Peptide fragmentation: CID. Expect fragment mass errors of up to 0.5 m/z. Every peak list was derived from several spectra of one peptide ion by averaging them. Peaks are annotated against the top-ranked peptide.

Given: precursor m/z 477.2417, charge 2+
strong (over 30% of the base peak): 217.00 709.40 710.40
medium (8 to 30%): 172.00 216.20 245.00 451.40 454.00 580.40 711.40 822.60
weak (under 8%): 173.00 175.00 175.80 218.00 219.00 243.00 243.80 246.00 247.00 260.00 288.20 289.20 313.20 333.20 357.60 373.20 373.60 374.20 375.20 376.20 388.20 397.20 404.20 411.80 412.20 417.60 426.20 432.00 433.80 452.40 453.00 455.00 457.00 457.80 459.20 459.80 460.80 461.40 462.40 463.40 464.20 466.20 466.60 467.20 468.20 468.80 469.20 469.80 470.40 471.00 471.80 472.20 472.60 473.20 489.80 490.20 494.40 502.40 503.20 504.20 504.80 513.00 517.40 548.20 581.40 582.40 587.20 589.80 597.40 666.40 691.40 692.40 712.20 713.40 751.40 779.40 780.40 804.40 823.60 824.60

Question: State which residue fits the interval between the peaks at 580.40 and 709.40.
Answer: The gap is 129.00, which matches glutamate (E), residue mass 129.04.

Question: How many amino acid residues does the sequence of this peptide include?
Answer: Residues: 7.

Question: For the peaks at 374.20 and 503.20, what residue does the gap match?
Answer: Delta = 129.00; match: glutamate (E) (residue mass 129.04).

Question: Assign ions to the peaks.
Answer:
m/z 288.20: y_2 +IR
m/z 451.40: y_3 +Y
m/z 580.40: y_4 +E
m/z 709.40: y_5 +E
m/z 822.60: y_6 +L
m/z 245.00: b_2 +ML
m/z 374.20: b_3 +E
m/z 503.20: b_4 +E
m/z 666.40: b_5 +Y
m/z 779.40: b_6 +I
m/z 691.40: y_5-H2O
m/z 217.00: a_2
m/z 375.20: b_3 isotope
m/z 452.40: y_3 isotope
m/z 581.40: y_4 isotope
m/z 710.40: y_5 isotope
m/z 780.40: b_6 isotope
m/z 823.60: y_6 isotope

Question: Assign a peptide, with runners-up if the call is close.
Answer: MLEEYIR
Reliability: 0.99

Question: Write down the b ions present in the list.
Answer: b2, b3, b4, b5 and b6.

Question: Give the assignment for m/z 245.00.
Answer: Ion: b_2. m/z: 245.00. Corresponds to the first 2 residues (ML), charge 1+.